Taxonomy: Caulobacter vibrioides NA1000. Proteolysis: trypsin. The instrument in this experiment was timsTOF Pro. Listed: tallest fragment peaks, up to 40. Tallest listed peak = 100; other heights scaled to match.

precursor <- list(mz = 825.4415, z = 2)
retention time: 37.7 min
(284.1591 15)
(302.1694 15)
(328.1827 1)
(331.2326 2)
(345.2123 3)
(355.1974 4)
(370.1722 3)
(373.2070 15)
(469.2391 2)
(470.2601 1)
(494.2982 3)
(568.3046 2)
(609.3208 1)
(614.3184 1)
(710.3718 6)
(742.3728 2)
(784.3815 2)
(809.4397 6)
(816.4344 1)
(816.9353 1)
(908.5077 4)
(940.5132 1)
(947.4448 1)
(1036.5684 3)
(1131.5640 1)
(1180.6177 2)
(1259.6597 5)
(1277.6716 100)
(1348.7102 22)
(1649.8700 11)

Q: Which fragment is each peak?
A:
y3	331.2326
y4	494.2982
y5	609.3208
y6	710.3718
y7	809.4397
y8	908.5077
y9	1036.5684
y11	1180.6177
y12	1277.6716
y13	1348.7102
b3	302.1694
b4	373.2070
b5	470.2601
b7	614.3184
b8	742.3728
b10	940.5132
y12-H2O	1259.6597
b3-H2O	284.1591
b4-H2O	355.1974
a4	345.2123
prec-H2O²⁺	816.4344
prec-NH3²⁺	816.9353
prec	1649.8700
int. PGSQ	370.1722
int. PGSQV	469.2391
int. PGSQVV	568.3046

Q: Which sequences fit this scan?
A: TSLAPGSQVVTDYLAK
Estimated probability: 99%

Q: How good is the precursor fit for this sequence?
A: Computed m/z 825.4409, giving +0.8 ppm error.